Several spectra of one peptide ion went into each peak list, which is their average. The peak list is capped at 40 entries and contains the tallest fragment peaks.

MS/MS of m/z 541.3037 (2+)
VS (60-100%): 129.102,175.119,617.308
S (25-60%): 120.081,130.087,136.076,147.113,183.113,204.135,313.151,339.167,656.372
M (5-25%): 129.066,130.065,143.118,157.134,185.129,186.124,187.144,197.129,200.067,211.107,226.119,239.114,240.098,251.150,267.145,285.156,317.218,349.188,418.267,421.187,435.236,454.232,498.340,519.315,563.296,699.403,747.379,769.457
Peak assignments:
y(1)+	147.113
y(2)+	204.135
y(3)+	317.218
y(4)+	418.267
y(5)+	519.315
y(6)+	656.372
y(7)+	769.457
b(2)+	200.067
b(3)+	313.151
b(5)+	563.296
y(1)-H2O+	129.102
y(1)-NH3+	130.087
y(2)-H2O+	186.124
b(7)-H2O+	747.379
a(3)+	285.156
Interpretation: [Formyl]-NGIIHTTIGK (confidence 99%)
Mods: formylation on the N-terminus; Molecular formula: C47H80N14O15; Intensity explained: 40%

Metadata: Sampled organism(s): Escherichia coli. Spectra were acquired by HCD fragmentation.